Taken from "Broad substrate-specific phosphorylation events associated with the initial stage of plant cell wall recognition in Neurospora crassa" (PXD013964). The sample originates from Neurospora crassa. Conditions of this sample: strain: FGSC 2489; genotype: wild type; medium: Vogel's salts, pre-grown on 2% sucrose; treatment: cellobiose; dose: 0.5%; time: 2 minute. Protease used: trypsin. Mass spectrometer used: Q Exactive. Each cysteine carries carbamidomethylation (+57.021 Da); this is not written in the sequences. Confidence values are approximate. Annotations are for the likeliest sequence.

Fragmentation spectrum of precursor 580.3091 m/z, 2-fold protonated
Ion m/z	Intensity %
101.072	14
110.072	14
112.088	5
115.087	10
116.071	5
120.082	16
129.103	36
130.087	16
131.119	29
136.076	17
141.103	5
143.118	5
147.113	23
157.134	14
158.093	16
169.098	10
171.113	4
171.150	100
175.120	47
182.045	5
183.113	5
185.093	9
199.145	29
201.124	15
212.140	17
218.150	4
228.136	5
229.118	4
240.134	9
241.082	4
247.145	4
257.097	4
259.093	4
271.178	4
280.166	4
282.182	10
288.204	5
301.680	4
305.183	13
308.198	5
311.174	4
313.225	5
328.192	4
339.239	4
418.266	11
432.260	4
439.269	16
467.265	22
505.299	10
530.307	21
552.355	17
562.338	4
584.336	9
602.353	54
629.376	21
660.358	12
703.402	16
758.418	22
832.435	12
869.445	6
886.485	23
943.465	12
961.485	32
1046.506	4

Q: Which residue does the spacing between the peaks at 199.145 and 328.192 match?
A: Gap: 129.047 | Match: glutamate (E) | Residue mass: 129.043

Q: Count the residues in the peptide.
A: 11 amino acid residues.

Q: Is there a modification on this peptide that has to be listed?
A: No, none.

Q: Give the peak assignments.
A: 147.113 (y1), 305.183 (y3), 418.266 (y4), 505.299 (y5), 602.353 (y6), 301.680 (y6^2), 703.402 (y7), 832.435 (y8), 961.485 (y9), 199.145 (b2), 328.192 (b3), 129.103 (y1-H2O), 130.087 (y1-NH3), 584.336 (y6-H2O), 943.465 (y9-H2O), 171.150 (a2)

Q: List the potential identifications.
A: VVEETPSLGTK (prob. 90%)

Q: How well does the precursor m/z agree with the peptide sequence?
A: The computed m/z is 580.3139; the error is therefore -8.2 ppm.

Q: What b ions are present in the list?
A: b2 and b3.

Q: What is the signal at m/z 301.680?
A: m/z 301.680 represents y6^2, namely the last 6 residues (PSLGTK), charge 2+.

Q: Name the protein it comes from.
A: ER membrane protein (pkr1, Q7SE67), residues 136 to 146.